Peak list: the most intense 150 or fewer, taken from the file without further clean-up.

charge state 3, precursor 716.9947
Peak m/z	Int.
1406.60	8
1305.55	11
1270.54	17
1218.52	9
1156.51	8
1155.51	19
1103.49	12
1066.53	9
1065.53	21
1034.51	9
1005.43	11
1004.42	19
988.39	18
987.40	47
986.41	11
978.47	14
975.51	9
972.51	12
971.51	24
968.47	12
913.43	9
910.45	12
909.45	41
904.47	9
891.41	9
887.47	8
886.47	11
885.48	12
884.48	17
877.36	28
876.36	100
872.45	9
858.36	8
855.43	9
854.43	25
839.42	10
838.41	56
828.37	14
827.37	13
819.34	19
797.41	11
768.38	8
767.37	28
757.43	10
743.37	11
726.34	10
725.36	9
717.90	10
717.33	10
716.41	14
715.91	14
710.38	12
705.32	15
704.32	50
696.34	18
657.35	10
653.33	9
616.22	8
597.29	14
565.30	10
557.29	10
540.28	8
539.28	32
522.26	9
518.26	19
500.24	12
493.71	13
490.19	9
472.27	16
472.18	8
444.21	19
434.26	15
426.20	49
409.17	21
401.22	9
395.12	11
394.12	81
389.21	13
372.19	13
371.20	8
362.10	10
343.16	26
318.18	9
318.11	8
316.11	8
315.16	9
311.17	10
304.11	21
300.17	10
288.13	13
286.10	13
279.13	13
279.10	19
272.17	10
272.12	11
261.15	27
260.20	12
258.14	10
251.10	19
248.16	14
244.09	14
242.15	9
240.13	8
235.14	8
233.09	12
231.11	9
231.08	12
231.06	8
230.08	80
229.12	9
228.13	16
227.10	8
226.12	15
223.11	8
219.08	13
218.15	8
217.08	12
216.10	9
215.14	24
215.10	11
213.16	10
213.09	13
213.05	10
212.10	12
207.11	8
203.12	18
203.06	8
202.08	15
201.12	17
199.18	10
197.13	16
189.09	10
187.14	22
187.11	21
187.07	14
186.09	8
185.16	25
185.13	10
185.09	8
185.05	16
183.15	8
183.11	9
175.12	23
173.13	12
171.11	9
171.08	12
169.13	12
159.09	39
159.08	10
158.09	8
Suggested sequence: DNLTLWTSDVQGDGEEQNK
Confidence: almost certain, 99%
Calculated mass: 2147.9607 Da | Precursor mass error: +0.7 ppm | Intensity explained: 37% | Bonds covered: 15 of 18 | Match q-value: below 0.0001 | Organism: Sparus aurata | Precursor neutral mass: 2147.962 Da
Ions assigned:
ion	m/z
y2	261.15
y3	389.21
y4	518.26
y6	704.32
y7	819.34
y8	876.36
y9	1004.42
y10	1103.49
y11	1218.52
y12	1305.55
y13	1406.60
b2	230.08
b3	343.16
b4	444.21
b5	557.29
b6	743.37
y3-H2O	371.20
y3-NH3	372.19
y4-H2O	500.24
y8-H2O	858.36
y9-H2O	986.41
y9-NH3	987.40
y9-H2O²⁺	493.71
b2-NH3	213.05
b4-H2O	426.20
b5-H2O	539.28
b6-H2O	725.36
b6-NH3	726.34
a2	202.08
a3	315.16
internal-TSD-H2O	286.10
internal-TSD	304.11
internal-GEE	316.11
internal-TLW	401.22
internal-WTSD	490.19
imm. W	159.09
b2 13C	231.08
b5-H2O 13C	540.28
y6 13C	705.32
y8 13C	877.36
y9-NH3 13C	988.39
y9 13C	1005.43

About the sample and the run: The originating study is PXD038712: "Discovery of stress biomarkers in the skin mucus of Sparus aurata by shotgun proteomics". The specimen is from Sparus aurata. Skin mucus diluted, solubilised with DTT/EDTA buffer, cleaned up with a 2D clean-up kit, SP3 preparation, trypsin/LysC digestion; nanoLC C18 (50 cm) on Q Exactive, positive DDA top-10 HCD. Conditions of this sample: material: skin mucus; treatment: hypoxia. The digest was prepared with trypsin. Acquired on Q Exactive.